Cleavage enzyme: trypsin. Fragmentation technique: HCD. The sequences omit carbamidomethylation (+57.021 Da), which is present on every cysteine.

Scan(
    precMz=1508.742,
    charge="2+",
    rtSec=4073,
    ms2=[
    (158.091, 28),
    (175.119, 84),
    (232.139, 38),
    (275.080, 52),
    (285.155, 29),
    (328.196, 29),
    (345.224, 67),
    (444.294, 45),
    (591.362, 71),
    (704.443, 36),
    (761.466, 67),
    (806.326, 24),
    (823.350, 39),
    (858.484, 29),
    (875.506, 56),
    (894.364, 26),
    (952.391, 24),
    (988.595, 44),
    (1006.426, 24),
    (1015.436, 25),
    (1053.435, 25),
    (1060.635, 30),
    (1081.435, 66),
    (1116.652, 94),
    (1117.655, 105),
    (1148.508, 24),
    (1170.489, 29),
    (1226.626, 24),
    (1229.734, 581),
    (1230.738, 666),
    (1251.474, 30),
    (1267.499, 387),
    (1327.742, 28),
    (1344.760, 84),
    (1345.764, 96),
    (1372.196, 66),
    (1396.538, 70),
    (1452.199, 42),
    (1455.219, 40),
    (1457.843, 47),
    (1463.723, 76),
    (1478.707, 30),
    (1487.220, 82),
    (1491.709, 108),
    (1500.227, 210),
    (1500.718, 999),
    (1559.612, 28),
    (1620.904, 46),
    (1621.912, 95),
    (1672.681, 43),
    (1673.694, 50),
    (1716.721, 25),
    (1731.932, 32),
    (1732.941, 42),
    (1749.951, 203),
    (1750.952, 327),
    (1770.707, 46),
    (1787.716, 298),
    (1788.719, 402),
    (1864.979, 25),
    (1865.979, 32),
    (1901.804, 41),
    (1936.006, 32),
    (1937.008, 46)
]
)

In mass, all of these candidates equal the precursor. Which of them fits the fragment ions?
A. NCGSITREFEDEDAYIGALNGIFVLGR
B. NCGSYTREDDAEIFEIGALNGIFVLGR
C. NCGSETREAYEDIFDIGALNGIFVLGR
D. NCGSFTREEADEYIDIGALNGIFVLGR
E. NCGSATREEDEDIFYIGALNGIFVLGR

Selected: D, NCGSFTREEADEYIDIGALNGIFVLGR.

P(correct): 0.90
Peaks accounted for:
1230.738  y12+i
1229.734  y12
1788.719  b15+i
1267.499  b11
1750.952  y16+i
1787.716  b15
1500.227  precursor-NH3(2+)
1749.951  y16
1117.655  y11+i
1345.764  y13+i
1116.652  y11
175.119  y1
1344.760  y13
591.362  y5
1396.538  b12
345.224  y3
761.466  y7
1081.435  b9
875.506  y8
275.080  b2
1673.694  b14+i
1457.843  y14
1620.904  y15
1937.008  y18+i
444.294  y4
988.595  y9
1672.681  b14
1732.941  y16-NH3
823.350  b7
232.139  y2
704.443  y6
1731.932  y16-H2O
1936.006  y18
1865.979  y17+i
285.155  int. LNG
328.196  y3-NH3
858.484  y8-NH3
1559.612  b13
158.091  y1-NH3
1327.742  y13-NH3
894.364  b15(2+)
1053.435  a9
1864.979  y17
952.391  b8
806.326  b7-NH3
1006.426  b18-NH3(2+)